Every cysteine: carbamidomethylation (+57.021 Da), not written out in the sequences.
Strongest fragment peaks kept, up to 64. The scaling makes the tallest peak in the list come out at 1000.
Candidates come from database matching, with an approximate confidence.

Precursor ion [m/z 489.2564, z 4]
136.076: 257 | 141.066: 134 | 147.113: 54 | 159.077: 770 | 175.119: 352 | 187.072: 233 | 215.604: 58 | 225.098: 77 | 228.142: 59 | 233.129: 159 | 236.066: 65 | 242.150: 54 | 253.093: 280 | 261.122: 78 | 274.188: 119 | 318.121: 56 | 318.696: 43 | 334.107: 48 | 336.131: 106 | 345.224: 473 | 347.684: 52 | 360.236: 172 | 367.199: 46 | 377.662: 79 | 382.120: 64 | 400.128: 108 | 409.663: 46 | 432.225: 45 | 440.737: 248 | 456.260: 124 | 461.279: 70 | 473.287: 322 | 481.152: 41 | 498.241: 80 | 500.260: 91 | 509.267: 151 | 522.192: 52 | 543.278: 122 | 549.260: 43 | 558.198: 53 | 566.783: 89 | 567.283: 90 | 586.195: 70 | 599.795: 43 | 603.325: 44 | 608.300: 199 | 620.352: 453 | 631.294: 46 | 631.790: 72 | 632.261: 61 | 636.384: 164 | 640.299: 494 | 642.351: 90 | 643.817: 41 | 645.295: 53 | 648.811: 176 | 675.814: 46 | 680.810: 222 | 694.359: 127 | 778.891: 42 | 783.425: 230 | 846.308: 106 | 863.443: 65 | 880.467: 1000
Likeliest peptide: IQGVEDKEASNFYLGKR
Chance of being right: 0.90
Matched intensity: 26% | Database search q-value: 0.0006 | Source protein: Ribosomal protein L35 (Esi_0391_0021, D7G033) | Taxon: Ectocarpus siliculosus
Annotated peaks:
880.467: y7-NH3
175.119: y1
136.076: Imm-Y
440.737: y7-NH3++
360.236: y3
636.384: y5
509.267: b5-H2O
242.150: b2
318.696: y5++
778.891: y13++
Probably co-isolated: DAM(ox)DHPYFQAVR, 3+, precursor 489.22. Ions: b2 187.072, y2 274.188, b3 334.107, y3 345.224, y4 473.287, b5 586.195, y5 620.352, b7 846.308

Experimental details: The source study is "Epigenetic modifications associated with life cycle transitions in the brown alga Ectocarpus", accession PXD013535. The sample analysed here came from Ectocarpus siliculosus. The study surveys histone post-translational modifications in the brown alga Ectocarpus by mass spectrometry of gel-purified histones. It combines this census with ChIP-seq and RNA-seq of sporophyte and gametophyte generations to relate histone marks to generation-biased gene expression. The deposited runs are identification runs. Experimental condition: strain: Ec32; material: histones from isolated nuclei; extract: acid-extracted histones, SDS-PAGE gel band, protease digest. Protease for the digest: trypsin. Precursors were fragmented using HCD; instrument: Q Exactive HF-X.